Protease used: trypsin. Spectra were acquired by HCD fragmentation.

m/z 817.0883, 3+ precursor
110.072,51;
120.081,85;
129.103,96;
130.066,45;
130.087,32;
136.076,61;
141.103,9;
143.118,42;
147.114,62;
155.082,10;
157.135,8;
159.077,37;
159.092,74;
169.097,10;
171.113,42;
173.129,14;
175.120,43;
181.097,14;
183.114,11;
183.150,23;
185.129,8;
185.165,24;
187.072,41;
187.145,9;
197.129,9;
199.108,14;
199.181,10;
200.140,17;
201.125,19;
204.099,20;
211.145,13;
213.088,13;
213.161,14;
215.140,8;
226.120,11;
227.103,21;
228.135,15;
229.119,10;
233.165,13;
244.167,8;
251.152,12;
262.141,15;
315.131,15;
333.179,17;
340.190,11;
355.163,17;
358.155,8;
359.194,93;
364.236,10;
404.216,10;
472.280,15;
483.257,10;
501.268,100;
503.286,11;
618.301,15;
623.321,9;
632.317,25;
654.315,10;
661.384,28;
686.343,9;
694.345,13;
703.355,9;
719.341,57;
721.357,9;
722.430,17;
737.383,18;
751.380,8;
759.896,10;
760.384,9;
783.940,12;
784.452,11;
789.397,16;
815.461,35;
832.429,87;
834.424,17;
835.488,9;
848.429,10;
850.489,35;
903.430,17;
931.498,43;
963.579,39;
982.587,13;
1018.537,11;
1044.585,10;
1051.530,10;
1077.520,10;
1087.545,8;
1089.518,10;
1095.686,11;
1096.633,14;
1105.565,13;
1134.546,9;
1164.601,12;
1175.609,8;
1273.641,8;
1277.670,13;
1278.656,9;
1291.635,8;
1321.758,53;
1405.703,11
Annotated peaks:
- 147.114: y1 +K
- 333.179: y3 +GE
- 404.216: y4 +A
- 501.268: y5 +P
- 632.317: y6 +M
- 719.341: y7 +S
- 832.429: y8 +I
- 931.498: y9 +V
- 1044.585: y10 +L
- 1175.609: y22^2
- 171.113: b2 +VA
- 1018.537: b10
- 1105.565: b11 +S
- 1291.635: b12 +W
- 1405.703: b13 +N
- 703.355: b13^2
- 759.896: b14^2 +L
- 1087.545: b21^2
- 129.103: y1-H2O
- 130.087: y1-NH3
- 130.066: y2-NH3^2
- 483.257: y5-H2O
- 1273.641: b12-H2O
- 694.345: b13-H2O^2
- 751.380: b14-NH3^2
- 143.118: a2
- 244.167: a3
- 226.120: internal PAG
- 355.163: internal PAGE
- 110.072: imm H
- 159.092: imm W
Suggested sequence: VATGPINHLDSWNLVISMPAGEK
Match confidence: 99%
Mods: none | Bonds covered: 15 of 22 | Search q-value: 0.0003 | Order taken from the database: T3-D10